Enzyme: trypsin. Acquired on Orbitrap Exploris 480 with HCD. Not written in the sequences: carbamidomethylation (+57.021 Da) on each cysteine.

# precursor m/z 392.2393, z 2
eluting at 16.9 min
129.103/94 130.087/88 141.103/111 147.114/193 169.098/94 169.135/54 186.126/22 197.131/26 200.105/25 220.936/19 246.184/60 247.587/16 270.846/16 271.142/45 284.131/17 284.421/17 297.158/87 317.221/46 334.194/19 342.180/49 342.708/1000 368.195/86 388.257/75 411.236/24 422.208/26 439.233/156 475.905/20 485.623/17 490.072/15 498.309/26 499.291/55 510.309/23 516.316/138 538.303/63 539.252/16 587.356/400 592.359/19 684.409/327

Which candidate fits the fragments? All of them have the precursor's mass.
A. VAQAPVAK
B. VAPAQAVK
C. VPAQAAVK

(C)
A count of matched b and y ions gives 4 for A, 7 for B and 10 for C.

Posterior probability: 0.99
What each peak is:
129.10 y1-H2O
130.09 y1-NH3
141.10 int. PA-CO
147.11 y1
169.10 int. PA
169.14 a2
197.13 b2
200.11 int. AQ
246.18 y2
271.14 int. AQA
297.16 int. PAQ
317.22 y3
334.19 y7-NH3++
342.18 int. AQAA
342.71 y7++
368.20 int. PAQA
388.26 y4
439.23 int. PAQAA
499.29 y5-NH3
510.31 a6
516.32 y5
538.30 b6
587.36 y6
684.41 y7